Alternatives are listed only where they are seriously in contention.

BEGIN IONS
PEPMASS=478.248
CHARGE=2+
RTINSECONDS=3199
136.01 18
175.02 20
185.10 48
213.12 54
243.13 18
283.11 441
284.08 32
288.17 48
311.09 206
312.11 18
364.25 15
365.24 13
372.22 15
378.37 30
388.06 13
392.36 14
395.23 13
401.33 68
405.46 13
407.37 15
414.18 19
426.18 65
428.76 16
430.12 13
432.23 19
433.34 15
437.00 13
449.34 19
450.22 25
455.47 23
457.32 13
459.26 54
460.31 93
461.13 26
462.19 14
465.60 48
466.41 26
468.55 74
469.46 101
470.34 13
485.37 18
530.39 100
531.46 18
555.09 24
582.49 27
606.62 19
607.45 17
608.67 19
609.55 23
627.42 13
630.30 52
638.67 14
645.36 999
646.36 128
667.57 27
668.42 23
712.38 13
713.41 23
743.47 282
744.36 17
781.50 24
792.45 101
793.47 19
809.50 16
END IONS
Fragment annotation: y1 at 175.02, y2 at 288.17, y3 at 401.33, y4 at 530.39, y5 at 645.36, y6 at 792.45, b2 at 311.09, b3 at 426.18, b4 at 555.09, b6 at 781.50, a2 at 283.11, precursor-H2O++ at 469.46, y4 13C at 531.46, y5 13C at 646.36, y6 13C at 793.47
Match: YFDELLR - 99%
Modified residues: none
Chemical formula: C45H66N10O13
Calculated monoisotopic mass: 954.4811 Da
Share of listed intensity explained: 62%
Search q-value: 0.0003

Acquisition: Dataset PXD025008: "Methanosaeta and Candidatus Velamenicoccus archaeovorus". Recorded for this sample: run type: fraction series; organism: Methanosaeta and Candidatus Velamenicoccus archaeovorus (enrichment culture); material: cells; medium: methanogenic medium with limonene as carbon source; extract: 10 000 S pellet (10kS cells); fraction: gel slice 10. Enzyme used for proteolysis: trypsin. These are CID spectra acquired on LTQ Orbitrap Velos. Fragment m/z values are accurate only to about 0.5.